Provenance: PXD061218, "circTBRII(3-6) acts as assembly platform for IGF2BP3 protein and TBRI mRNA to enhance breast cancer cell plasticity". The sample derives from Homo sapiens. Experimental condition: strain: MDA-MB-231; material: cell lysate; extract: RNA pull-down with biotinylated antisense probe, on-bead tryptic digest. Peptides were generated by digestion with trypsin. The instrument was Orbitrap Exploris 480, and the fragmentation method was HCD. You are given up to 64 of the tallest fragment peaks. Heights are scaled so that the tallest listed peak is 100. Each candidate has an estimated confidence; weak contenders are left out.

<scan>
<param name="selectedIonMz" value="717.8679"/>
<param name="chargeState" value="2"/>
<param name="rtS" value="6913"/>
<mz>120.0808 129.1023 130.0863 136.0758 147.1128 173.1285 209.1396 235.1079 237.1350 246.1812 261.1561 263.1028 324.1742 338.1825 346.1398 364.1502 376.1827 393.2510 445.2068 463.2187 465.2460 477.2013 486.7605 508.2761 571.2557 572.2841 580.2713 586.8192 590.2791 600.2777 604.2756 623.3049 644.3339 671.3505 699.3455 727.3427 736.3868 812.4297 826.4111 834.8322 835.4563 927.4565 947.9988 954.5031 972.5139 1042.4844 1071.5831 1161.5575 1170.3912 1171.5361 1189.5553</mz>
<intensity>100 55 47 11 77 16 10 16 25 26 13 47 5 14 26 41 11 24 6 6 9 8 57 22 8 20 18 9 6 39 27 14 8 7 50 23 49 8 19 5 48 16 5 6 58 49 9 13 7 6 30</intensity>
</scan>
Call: FDTVHVLDDFVK (high)
Monoisotopic mass: 1433.7191 Da | Precursor mass error: +1.5 ppm | Explained intensity: 86% | Backbone bonds with an ion: 11 of 11 | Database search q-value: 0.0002 | Taxon: Homo sapiens
Identified fragments: 120.0808 imm F; 129.1023 y1-H2O; 130.0863 y1-NH3; 147.1128 y1; 209.1396 int VH-CO; 235.1079 a2; 237.1350 int VH; 246.1812 y2; 263.1028 b2; 338.1825 int TVH; 346.1398 b3-H2O; 364.1502 b3; 393.2510 y3; 445.2068 b4-H2O; 463.2187 b4; 465.2460 int HVLD; 477.2013 int DDFV; 486.7605 y8 2+; 508.2761 y4; 572.2841 a5; 586.8192 y10 2+; 600.2777 b5; 623.3049 y5; 644.3339 y11 2+; 671.3505 a6; 699.3455 b6; 736.3868 y6; 812.4297 b7; 835.4563 y7; 927.4565 b8; 954.5031 y8-H2O; 972.5139 y8; 1042.4844 b9; 1071.5831 y9; 1161.5575 a10; 1171.5361 b10-H2O; 1189.5553 b10